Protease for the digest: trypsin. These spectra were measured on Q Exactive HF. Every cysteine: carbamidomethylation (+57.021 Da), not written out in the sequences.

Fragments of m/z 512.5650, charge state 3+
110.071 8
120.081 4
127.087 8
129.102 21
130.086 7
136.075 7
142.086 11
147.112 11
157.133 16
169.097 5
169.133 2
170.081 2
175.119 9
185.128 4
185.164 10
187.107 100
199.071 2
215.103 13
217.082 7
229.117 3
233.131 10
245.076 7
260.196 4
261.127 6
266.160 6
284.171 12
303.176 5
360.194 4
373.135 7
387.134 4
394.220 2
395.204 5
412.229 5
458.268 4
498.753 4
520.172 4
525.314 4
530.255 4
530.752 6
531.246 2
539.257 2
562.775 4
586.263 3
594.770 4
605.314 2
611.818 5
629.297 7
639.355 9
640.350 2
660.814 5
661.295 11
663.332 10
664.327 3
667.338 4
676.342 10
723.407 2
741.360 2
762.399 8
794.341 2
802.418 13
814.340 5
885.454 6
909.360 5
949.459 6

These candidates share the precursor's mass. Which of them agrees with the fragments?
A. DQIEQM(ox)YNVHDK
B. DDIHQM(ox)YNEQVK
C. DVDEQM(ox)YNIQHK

Answer: C

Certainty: 0.99
Matched peaks: 110.071 imm. H | 129.102 y1-H2O | 130.086 y1-NH3 | 136.075 imm. Y | 147.112 y1 | 187.107 a2 | 215.103 b2 | 217.082 int(DE-CO) | 245.076 int(DE) | 266.160 y2-H2O | 284.171 y2 | 373.135 int(DEQ) | 394.220 y3-H2O | 395.204 y3-NH3 | 412.229 y3 | 520.172 int(DEQM(ox)) | 525.314 y4 | 530.752 y8-NH3 2+ | 539.257 y8 2+ | 594.770 y9-H2O 2+ | 629.297 y10-CH4SO 2+ | 639.355 y5 | 661.295 y10 2+ | 802.418 y6 | 885.454 y7-CH4SO | 949.459 y7